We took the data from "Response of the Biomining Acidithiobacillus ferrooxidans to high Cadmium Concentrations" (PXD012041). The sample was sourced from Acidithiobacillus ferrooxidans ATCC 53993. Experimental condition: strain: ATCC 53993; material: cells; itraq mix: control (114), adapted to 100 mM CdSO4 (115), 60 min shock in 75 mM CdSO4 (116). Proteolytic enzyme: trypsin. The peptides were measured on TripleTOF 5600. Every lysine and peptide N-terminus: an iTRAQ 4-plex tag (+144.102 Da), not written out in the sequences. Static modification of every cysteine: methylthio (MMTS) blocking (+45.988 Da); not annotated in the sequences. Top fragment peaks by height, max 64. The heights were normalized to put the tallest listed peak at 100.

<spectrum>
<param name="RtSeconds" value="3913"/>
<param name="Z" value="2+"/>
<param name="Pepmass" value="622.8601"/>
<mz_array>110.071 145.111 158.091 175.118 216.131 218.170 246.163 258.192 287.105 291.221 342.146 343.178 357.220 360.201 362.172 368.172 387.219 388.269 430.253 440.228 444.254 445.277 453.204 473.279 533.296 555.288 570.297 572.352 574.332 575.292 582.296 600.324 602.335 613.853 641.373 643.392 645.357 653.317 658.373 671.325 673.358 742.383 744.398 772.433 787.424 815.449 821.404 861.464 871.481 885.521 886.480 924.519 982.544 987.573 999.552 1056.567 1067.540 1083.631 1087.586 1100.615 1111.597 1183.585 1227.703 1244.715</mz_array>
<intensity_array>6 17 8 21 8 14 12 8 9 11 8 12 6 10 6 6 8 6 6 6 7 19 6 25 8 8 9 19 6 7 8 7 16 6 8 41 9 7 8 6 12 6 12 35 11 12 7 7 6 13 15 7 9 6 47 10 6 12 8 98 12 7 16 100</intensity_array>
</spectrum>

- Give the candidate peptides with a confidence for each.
  TNLEAAAAIAR - near certain, 99%

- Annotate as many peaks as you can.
  145.111 → tag ion
158.091 → y1-NH3
175.118 → y1
343.178 → b2-NH3
360.201 → b2
473.279 → b3
572.352 → y6
574.332 → a4
602.335 → b4
613.853 → precursor-H2O 2+
643.392 → y7
673.358 → b5
744.398 → b6
772.433 → y8
815.449 → b7
885.521 → y9
886.480 → b8
982.544 → b9-NH3
999.552 → b9
1244.715 → precursor

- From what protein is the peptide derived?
  Ribonuclease G (DN052_11040, A0A2W1KNK7), residues 330 to 340 (shared; other genes: 1).

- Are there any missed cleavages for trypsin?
  None were missed.

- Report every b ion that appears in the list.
  b2, b3, b4, b5, b6, b7, b8 and b9.

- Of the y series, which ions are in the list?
  y1, y6, y7, y8 and y9.